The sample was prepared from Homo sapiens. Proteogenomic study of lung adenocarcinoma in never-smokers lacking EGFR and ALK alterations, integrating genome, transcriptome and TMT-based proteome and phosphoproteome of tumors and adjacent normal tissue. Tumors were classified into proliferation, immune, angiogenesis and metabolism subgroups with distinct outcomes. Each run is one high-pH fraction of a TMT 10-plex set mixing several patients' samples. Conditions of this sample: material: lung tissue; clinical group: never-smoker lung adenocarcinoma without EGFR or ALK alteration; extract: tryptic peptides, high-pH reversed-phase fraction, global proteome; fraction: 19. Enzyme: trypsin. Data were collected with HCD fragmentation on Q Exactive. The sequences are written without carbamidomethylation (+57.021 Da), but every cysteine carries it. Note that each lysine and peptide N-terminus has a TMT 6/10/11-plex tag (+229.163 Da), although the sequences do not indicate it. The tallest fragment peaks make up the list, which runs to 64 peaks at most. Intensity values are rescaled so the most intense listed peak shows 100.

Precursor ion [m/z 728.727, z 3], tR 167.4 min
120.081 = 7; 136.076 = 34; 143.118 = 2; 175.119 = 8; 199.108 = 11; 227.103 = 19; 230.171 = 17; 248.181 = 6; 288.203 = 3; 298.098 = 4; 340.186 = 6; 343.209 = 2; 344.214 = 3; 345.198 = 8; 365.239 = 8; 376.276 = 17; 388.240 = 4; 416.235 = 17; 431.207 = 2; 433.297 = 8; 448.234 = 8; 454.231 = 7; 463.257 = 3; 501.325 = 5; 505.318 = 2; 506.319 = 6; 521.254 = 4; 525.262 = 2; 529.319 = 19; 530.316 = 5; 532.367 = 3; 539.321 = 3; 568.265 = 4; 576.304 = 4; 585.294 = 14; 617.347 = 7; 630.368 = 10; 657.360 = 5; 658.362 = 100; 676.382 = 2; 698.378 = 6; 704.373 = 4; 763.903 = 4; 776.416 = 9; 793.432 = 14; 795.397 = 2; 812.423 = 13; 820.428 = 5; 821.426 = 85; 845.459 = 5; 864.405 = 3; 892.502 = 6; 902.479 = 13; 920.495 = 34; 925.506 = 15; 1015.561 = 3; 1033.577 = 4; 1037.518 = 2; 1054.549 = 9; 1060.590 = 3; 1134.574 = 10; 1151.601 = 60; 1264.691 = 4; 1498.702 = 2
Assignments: {"175.119": "y(1) +R", "288.203": "y(2) +L", "448.234": "y(3) +C", "585.294": "y(4) +H", "698.378": "y(5) +I", "812.423": "y(6) +N", "925.506": "y(7) +L", "463.257": "y(7)++", "1054.549": "y(8) +E", "1151.601": "y(9) +P", "576.304": "y(9)++", "1264.691": "y(10) +I", "345.198": "b(1) +D", "416.235": "b(2) +A", "529.319": "b(3) +L", "658.362": "b(4) +E", "821.426": "b(5) +Y", "920.495": "b(6) +V", "1033.577": "b(7) +I", "431.207": "y(3)-NH3", "568.265": "y(4)-NH3", "795.397": "y(6)-NH3", "1037.518": "y(8)-NH3", "1134.574": "y(9)-NH3", "902.479": "b(6)-H2O", "1015.561": "b(7)-H2O", "388.240": "a(2)", "501.325": "a(3)", "630.368": "a(4)", "793.432": "a(5)", "892.502": "a(6)", "199.108": "PE-CO internal", "227.103": "PE internal", "298.098": "HC internal", "340.186": "IPE internal", "454.231": "PELN internal", "704.373": "PELNIH internal", "136.076": "immonium Y", "230.171": "cleaved tag"}
Candidate peptides:
- DALEYVIPELNIHCLR, very high
Chemical formula: C95[13C]4H159N24[15N]O28S | Matched intensity: 83% | Backbone bonds with an ion: 15 of 15 | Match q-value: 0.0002 | Measured neutral mass: 2183.159 Da